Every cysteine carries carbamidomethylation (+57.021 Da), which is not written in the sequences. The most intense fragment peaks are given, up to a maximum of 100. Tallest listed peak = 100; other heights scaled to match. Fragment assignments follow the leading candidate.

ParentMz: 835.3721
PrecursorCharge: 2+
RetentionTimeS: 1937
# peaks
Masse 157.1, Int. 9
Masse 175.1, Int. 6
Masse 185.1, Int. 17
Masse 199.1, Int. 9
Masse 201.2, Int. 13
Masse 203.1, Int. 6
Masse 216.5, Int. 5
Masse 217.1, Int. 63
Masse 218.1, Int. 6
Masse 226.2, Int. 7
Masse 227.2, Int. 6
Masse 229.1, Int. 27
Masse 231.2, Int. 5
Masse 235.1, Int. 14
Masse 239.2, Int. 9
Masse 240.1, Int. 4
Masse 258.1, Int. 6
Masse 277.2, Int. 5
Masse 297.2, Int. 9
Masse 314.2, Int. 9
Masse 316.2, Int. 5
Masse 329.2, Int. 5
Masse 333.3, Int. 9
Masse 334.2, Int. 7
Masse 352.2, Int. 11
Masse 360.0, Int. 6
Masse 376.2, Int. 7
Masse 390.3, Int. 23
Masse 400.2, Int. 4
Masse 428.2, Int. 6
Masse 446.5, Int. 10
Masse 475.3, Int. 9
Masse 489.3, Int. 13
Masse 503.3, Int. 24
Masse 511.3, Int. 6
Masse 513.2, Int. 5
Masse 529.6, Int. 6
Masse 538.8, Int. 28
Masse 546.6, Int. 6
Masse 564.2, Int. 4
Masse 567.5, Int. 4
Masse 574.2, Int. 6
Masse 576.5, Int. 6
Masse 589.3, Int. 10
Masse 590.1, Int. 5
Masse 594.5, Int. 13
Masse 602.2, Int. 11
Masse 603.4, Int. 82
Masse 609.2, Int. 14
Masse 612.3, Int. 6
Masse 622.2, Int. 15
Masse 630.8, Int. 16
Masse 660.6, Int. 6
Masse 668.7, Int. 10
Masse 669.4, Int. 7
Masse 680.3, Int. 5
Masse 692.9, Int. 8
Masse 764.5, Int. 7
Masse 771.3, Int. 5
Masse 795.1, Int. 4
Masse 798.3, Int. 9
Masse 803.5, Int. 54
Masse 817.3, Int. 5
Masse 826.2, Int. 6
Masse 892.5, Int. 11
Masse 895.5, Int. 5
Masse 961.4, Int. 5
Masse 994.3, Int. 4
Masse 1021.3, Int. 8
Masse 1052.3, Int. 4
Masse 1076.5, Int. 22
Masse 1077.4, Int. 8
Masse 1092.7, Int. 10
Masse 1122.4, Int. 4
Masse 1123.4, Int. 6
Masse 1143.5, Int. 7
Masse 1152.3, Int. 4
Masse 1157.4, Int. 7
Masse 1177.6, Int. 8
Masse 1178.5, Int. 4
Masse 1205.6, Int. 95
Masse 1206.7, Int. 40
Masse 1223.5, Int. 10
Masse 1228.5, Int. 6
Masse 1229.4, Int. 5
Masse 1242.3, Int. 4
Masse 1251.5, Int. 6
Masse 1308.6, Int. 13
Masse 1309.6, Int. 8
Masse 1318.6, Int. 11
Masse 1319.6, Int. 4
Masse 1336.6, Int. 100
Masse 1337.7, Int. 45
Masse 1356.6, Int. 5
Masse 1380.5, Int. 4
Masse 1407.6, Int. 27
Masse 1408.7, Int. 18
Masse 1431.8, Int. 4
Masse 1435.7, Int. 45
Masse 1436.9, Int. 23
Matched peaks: [(235.1, "y2"), (334.2, "y3"), (1228.5, "y10"), (1356.6, "y11"), (185.1, "b2"), (314.2, "b3"), (513.2, "b5"), (961.4, "b8"), (1076.5, "b9"), (538.8, "b9(2+)"), (1205.6, "b10"), (603.4, "b10(2+)"), (1336.6, "b11"), (1435.7, "b12"), (217.1, "y2-18"), (316.2, "y3-18"), (297.2, "b3-17"), (1318.6, "b11-18"), (157.1, "a2"), (1308.6, "a11"), (1077.4, "b9 M+1"), (1206.7, "b10 M+1"), (1229.4, "y10 M+1"), (1337.7, "b11 M+1"), (1436.9, "b12 M+1")]
Potential peptides:
1) LAEQAERYDEMVES	very high
Mass error: -0.3 ppm
Bonds covered: 9 of 13
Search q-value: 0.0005
Source protein: 14-3-3 protein epsilon (YWHAE, P62258)
Neutral mass: 1668.730 Da
Termini: one end was not made by the enzyme
Residues the ladder does not order: L1-A2, E6-Y8, E13-S14

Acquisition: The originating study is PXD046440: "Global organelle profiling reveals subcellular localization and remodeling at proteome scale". The study covers Homo sapiens and Human coronavirus OC43. Recorded for this sample: strain: HEK293; material: cells. Protease used: trypsin. Mass spectrometer: Orbitrap Fusion Lumos. Fragmentation method: HCD. Expect fragment mass errors of up to 0.5 m/z.